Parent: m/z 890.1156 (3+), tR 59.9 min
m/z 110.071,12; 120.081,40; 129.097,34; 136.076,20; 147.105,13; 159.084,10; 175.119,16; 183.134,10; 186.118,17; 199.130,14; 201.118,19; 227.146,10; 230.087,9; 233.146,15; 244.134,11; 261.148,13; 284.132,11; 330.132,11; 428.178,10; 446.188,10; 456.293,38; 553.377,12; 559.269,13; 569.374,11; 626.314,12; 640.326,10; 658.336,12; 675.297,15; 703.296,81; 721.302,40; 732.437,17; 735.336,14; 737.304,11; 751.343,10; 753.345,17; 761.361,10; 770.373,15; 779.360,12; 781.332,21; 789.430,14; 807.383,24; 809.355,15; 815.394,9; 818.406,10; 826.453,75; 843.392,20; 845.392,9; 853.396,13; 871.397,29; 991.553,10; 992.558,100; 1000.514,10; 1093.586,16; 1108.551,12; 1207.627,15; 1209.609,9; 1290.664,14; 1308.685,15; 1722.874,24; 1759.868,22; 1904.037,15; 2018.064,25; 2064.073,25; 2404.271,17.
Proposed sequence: TGTADIVVAGGAESMTNTPYYLPALR
Assignment confidence: 0.90
Modifications: none
Precursor error: +1.3 ppm
Explained intensity: 26%
Backbone bonds with an ion: 11 of 25
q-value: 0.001
Stretches of unproven order: T1-D5, V8-M15, P19-Y20, P23-L25
Interpreted peaks: 136.08 = imm(Y) | 175.12 = y1 | 428.18 = b5-18 | 446.19 = b5 | 456.29 = y4 | 559.27 = b6 | 569.37 = y5 | 640.33 = b7-18 | 658.34 = b7 | 732.44 = y6 | 992.56 = y8 | 1093.59 = y9 | 1207.63 = y10 | 1290.66 = y11-18 | 1308.69 = y11

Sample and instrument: Protein digestion was performed with trypsin.